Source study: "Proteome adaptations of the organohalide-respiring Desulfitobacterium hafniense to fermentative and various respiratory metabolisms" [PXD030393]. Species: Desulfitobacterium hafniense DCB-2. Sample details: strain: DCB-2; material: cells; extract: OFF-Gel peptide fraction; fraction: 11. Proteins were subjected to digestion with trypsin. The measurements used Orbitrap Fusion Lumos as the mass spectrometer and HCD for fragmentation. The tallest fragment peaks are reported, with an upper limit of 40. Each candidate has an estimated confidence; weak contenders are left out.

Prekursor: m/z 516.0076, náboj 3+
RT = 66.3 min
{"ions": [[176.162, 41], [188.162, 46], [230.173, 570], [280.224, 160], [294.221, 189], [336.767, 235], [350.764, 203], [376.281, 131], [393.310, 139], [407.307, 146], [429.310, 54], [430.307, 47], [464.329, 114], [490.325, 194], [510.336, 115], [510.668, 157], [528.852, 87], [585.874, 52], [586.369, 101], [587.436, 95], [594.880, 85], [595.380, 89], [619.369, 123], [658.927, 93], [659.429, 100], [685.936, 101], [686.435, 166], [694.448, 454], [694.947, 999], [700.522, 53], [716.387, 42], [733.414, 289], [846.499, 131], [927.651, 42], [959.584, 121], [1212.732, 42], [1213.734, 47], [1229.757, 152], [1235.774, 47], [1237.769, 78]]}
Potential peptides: {"(+229.16)-K(+229.16)LLNENK(+229.16)": "confident, 99%"}
Share of listed intensity explained: 47%
Backbone bonds with an ion: 6 of 6
Source protein: 4Fe-4S ferredoxin iron-sulfur binding domain protein (Dhaf_1983, B8FRA8)
Neutral mass: 1545.001 Da
Order taken from the database: none
Interpreted peaks:
376.281,y1 +K(+229.16)
490.325,y2 +N
619.369,y3 +E
733.414,y4 +N
846.499,y5 +L
959.584,y6 +L
587.436,b1 +(+229.16)-K(+229.16)
294.221,b1++
700.522,b2 +L
350.764,b2++
407.307,b3++ +L
927.651,b4 +N
464.329,b4++
528.852,b5++ +E
585.874,b6++ +N
716.387,y4-NH3
510.336,parent-NH3+++
230.173,cleaved tag
510.668,parent-NH3+++ iso1